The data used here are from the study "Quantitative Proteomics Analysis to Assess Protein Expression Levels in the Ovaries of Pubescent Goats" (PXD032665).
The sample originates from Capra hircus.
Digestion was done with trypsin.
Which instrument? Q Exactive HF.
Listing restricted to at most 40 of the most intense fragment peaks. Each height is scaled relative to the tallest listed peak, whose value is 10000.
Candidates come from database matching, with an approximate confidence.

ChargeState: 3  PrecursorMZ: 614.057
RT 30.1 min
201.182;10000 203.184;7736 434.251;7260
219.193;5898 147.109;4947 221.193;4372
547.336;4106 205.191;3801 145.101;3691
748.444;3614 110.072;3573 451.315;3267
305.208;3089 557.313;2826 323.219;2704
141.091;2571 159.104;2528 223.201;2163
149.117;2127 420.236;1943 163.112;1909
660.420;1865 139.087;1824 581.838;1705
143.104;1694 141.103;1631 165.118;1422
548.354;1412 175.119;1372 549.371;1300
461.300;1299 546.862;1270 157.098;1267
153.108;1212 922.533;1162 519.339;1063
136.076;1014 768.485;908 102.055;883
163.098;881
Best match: [+304.2054]-EIIK[+304.2054]PAEK[+304.2054], probability 98%
Chemical formula: C63[13C]21H146N19[15N]3O22; Share of listed intensity explained: 24%; Bonds covered: 5 of 7; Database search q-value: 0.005
Ions assigned:
imm E	102.055
intact tag	305.208
b1	434.251
y1	451.315
a2	519.339
b4^2	546.862
b2	547.336
b3	660.420
y4	748.444